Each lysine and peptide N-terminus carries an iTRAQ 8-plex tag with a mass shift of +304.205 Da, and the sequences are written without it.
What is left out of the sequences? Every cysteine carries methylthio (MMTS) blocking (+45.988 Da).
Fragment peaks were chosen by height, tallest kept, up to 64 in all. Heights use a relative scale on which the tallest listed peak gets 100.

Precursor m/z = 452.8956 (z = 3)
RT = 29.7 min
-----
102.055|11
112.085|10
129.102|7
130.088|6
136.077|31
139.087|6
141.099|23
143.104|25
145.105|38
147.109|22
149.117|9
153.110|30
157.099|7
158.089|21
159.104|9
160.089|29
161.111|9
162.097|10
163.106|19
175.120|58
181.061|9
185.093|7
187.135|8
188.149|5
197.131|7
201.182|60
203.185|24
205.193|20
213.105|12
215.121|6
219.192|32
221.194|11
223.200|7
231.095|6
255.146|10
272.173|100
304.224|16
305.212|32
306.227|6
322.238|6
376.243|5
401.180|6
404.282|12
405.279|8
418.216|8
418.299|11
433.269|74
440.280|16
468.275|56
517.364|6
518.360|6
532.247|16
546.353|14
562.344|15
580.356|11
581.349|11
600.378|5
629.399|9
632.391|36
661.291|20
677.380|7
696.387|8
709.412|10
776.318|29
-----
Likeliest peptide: YIDENQDR [high, 99%]
Elemental formula: C50[13C]7H89N16[15N]O21
Monoisotopic mass: 1355.6624 Da
Error: +1.9 ppm
Intensity explained: 25%
Bond coverage: 5 of 7
Protein match: Cytosolic non-specific dipeptidase (CNDP2, Q96KP4)
Residues: 10-17
Precursor neutral mass: 1355.665 Da
Order not shown by the fragments: N5-D7
Marked peaks: 175.120 -> y1, 532.247 -> y4, 661.291 -> y5, 776.318 -> y6, 468.275 -> b1, 696.387 -> b3, 401.180 -> y3-NH3, 440.280 -> a1, 102.055 -> immonium E, 112.085 -> immonium R-NH3, 136.077 -> immonium Y, 305.212 -> tag ion

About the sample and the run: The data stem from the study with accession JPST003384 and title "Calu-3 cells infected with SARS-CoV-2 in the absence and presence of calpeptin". The sample was prepared from Homo sapiens. Digestion was done with trypsin. MS/MS acquired on TripleTOF 5600.